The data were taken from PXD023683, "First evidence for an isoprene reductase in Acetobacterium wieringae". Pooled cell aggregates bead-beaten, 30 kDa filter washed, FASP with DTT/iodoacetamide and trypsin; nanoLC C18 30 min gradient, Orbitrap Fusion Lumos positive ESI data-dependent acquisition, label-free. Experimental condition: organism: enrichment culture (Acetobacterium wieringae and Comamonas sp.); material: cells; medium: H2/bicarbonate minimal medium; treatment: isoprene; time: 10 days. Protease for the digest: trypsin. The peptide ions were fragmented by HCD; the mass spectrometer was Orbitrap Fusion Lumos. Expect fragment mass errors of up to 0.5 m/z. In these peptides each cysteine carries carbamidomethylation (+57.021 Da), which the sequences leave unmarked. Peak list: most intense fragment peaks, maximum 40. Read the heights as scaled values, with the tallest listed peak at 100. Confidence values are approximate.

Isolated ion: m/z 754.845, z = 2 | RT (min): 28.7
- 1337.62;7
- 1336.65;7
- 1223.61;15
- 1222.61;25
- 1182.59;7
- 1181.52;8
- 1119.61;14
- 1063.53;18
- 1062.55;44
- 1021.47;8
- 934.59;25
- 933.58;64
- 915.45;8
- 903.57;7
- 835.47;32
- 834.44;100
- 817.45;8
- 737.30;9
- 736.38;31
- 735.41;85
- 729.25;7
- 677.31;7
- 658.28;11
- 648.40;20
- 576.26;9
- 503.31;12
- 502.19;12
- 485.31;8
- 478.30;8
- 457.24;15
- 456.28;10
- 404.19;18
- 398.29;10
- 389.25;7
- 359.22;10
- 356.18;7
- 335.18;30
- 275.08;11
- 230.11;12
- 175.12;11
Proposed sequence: ATNCEVVSCELAR (confidence 99%)
Molecular formula: C59H101N19O23S2
Intensity explained: 71%
Cleavages seen: 10 of 12
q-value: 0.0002
Order not shown by the fragments: A1-T2, L11-A12
Assigned peaks: 175.12 y1; 359.22 y3; 576.26 b5; 648.40 y5; 658.28 b6-17; 735.41 y6; 736.38 y6 M+1; 817.45 y7-17; 834.44 y7; 835.47 y7 M+1; 915.45 y8-18; 933.58 y8; 934.59 y8 M+1; 1021.47 b9; 1062.55 y9; 1063.53 y9 M+1; 1222.61 y10; 1223.61 y10 M+1; 1336.65 y11; 1337.62 y11 M+1